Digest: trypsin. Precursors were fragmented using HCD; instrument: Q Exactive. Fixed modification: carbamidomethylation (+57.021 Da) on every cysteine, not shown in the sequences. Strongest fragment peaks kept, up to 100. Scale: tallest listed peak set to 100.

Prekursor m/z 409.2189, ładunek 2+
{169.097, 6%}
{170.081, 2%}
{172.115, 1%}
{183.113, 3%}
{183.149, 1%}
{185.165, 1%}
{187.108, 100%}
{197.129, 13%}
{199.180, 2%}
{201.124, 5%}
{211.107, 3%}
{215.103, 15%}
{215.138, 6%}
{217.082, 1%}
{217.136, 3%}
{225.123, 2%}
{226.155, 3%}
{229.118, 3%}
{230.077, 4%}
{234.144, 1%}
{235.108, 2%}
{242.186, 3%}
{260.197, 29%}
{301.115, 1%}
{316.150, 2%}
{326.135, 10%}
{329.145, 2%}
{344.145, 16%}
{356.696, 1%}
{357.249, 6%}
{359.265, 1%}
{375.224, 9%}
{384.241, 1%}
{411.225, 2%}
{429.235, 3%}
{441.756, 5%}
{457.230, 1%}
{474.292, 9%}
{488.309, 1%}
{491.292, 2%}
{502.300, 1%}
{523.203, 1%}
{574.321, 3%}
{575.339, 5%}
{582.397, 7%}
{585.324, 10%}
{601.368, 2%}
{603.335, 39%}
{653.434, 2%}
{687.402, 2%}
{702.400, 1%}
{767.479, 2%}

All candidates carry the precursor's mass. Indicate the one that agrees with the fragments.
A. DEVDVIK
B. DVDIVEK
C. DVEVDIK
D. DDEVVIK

Candidate C: DVEVDIK. Per candidate, the matched b and y ions number 5 for A, 5 for B, 7 for C and 3 for D.

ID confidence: confident
Fragment assignments: 187.108 [a2], 201.124 [int VE-CO], 211.107 [int VE-H2O], 215.103 [b2], 229.118 [int VE], 242.186 [y2-H2O], 260.197 [y2], 316.150 [a3], 326.135 [b3-H2O], 344.145 [b3], 375.224 [y3], 474.292 [y4], 585.324 [y5-H2O], 603.335 [y5], 702.400 [y6]
Likely co-fragmented peptide: ELVDNAPKPIK, 3+, precursor 408.57. Ions: 357.249 [y3], 457.230 [b4], 582.397 [y5], 653.434 [y6], 767.479 [y7]